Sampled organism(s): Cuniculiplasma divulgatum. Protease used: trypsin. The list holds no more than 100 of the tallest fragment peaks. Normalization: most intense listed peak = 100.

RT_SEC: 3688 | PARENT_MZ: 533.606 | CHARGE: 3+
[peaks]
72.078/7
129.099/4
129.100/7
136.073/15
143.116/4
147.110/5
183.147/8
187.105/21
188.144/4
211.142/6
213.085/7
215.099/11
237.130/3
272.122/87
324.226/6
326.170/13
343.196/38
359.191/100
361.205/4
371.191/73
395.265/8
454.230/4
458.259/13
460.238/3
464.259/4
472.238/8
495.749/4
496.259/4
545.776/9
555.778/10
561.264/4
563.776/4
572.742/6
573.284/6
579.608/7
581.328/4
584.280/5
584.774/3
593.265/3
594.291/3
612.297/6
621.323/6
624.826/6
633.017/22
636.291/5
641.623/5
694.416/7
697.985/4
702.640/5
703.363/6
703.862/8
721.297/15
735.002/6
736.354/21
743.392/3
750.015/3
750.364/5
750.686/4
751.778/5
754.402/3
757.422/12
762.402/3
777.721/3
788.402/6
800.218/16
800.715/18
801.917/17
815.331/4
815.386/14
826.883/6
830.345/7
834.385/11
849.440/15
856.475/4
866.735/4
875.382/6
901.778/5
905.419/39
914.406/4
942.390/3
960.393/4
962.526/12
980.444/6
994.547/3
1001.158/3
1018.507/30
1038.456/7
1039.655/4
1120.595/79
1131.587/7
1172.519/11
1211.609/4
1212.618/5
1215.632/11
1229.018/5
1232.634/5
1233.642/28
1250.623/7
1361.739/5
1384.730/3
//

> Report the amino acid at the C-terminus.
The residue is lysine (K).

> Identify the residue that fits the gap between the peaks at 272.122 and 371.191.
Taking the difference yields 99.069, in agreement with valine (V), residue mass 99.068.

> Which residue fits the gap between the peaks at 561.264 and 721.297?
It works out to 160.033, which fits cysteine (C) with carbamidomethylation (residue mass 160.031).

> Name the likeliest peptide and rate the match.
DVGVPIIALC[+57.0215]DANNK
Confidence in the match: probable, 90%

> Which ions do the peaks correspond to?
272.122  b3
371.191  b4
905.419  y8
343.196  a4
1018.507  y9
187.105  a2
721.297  y6
834.385  y7
215.099  b2
395.265  internal-PIIA
1131.587  y10
694.416  b7
1212.618  y11-NH3 13C
147.110  y1
561.264  y5
581.328  b6
1211.609  y11-NH3
1384.730  y13

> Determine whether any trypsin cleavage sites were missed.
It has none.